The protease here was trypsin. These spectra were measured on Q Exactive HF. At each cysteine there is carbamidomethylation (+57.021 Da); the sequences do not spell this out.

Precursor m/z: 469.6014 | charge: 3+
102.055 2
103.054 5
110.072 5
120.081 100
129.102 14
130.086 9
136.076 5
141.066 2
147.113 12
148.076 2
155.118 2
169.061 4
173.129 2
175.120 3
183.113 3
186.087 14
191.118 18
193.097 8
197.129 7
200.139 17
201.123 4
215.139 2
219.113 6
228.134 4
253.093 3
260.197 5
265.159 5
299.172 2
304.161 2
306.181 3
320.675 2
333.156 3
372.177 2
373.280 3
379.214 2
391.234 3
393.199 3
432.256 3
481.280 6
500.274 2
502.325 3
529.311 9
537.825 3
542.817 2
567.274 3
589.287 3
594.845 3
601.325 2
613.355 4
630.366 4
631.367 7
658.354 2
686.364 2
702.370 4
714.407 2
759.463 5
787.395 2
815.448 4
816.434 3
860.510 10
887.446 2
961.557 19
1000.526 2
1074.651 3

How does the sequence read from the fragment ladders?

For precursor m/z 469.6014 and charge 3+: neutral mass 1405.782 Da.

For the y series, read from the C-terminus and start from water plus a proton (19.018):
y1 147.113: +128.095 = K
y2 260.197: +113.084 = L/I
y3 373.280: +113.083 = L/I
y4 502.325: +129.045 = E
y5 631.367: +129.042 = E
y6 759.463: +128.096 = K
y7 860.510: +101.047 = T
y8 961.557: +101.047 = T
Subtracting the last y ion from MH+: 445.23 = a gap, left open

Beginning at a proton (1.007), read the b ions from the N-terminus:
b2 219.113: +218.106 = a gap that may be A + F (this step gives no order)
b3 333.156: +114.043 = N

Across the two ladders, b 333.156 to the complement of y 961.557: 113.08 = L/I

These singly charged ions give only part of the sequence: [218.106]NLTTKEELLK. Mass does not tell L from I, so L stands for either.

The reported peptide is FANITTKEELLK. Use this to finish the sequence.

Gap 218.106 -> FA (218.106)
Calculated mass 1405.782 Da; observed 1405.782 Da.

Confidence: high
Explained peaks:
120.081,immonium F
961.557,y_8
191.118,a_2
200.139,int(NI-CO)
129.102,y_1-H2O
186.087,int(AN)
147.113,y_1
860.510,y_7
130.086,y_1-NH3
529.311,y_9-NH3 2+
197.129,int(IT-H2O)
631.367,y_5
481.280,y_8 2+
219.113,b_2
759.463,y_6
260.197,y_2
613.355,y_5-H2O
228.134,int(NI)
630.366,y_11 2+
333.156,b_3
594.845,y_10 2+
537.825,y_9 2+
502.325,y_4
373.280,y_3
102.055,immonium E
372.177,int(EEL)
299.172,int(ANI)
215.139,int(IT)
500.274,int(KEEL)